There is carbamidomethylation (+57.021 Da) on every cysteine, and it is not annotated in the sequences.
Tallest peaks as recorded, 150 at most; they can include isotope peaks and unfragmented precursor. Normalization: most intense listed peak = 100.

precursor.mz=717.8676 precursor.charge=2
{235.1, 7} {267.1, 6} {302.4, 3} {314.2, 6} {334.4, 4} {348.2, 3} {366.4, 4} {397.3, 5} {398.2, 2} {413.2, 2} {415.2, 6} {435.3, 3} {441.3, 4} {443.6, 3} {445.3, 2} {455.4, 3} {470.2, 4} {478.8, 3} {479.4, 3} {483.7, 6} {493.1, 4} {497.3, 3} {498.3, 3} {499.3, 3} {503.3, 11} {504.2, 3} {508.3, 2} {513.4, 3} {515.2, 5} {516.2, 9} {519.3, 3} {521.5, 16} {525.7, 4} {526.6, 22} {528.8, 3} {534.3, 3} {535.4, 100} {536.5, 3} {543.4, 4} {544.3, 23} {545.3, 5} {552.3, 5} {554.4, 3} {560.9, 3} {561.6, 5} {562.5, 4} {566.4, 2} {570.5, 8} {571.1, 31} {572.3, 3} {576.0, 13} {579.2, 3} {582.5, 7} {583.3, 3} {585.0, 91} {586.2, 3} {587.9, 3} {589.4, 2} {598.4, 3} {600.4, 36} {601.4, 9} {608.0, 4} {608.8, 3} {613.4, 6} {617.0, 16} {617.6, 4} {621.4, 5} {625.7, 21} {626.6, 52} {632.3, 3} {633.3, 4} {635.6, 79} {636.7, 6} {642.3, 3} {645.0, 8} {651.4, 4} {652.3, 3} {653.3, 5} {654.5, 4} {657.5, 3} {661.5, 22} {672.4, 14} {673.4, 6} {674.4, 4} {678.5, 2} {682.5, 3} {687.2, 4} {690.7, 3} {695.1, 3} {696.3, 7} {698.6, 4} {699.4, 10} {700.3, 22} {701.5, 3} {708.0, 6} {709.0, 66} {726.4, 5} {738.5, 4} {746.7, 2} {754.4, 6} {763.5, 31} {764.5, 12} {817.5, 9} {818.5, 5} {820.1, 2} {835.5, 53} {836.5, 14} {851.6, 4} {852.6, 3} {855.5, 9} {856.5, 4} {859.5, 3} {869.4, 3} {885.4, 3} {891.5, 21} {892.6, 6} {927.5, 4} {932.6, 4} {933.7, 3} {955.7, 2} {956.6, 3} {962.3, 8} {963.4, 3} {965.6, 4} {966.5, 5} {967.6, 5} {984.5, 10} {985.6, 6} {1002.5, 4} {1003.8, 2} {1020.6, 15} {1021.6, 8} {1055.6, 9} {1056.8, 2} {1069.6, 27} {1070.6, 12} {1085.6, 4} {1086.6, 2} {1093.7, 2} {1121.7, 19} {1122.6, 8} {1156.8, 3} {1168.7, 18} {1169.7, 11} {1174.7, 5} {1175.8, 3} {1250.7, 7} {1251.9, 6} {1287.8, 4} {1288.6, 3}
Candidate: IAETEKYPHVTF
Est. probability: 0.99
Modified residues: none; Precursor mass error: +1.1 ppm; Bonds covered: 11 of 11; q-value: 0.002; Protein: 2,3-bisphosphoglycerate-independent phosphoglycerate mutase (gpmI, A0A7W0C0R1); Organism: Thermaerobacillus caldiproteolyticus; Cleavage: one end was not made by the enzyme
Assigned peaks: 314.2 -> b3; 366.4 -> y3; 397.3 -> b4-H2O; 415.2 -> b4; 503.3 -> y4; 504.2 -> y4 isotope; 535.4 -> b9++; 544.3 -> b5; 545.3 -> b5 isotope; 585.0 -> b10++; 600.4 -> y5; 601.4 -> y5 isotope; 617.0 -> y10-H2O++; 635.6 -> b11++; 661.5 -> y11++; 672.4 -> b6; 673.4 -> b6 isotope; 709.0 -> precursor-H2O++; 763.5 -> y6; 764.5 -> y6 isotope; 817.5 -> b7-H2O; 835.5 -> b7; 836.5 -> b7 isotope; 891.5 -> y7; 892.6 -> y7 isotope; 932.6 -> b8; 933.7 -> b8 isotope; 1020.6 -> y8; 1021.6 -> y8 isotope; 1069.6 -> b9; 1070.6 -> b9 isotope; 1121.7 -> y9; 1122.6 -> y9 isotope; 1168.7 -> b10; 1169.7 -> b10 isotope; 1250.7 -> y10; 1251.9 -> y10 isotope

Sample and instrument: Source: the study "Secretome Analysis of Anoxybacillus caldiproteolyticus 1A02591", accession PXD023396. The specimen is from Thermaerobacillus caldiproteolyticus. Culture supernatant after 12 h at 55°C in casein medium; proteins precipitated with TCA/acetone, denatured in guanidine-HCl, reduced, alkylated, trypsin digested, ZipTip C18 desalted; LC-MS/MS on LTQ Orbitrap Elite. Proteolysis was carried out with trypsin. Acquisition: CID on LTQ Orbitrap Elite. MS2 resolution: low (0.5 m/z tolerance).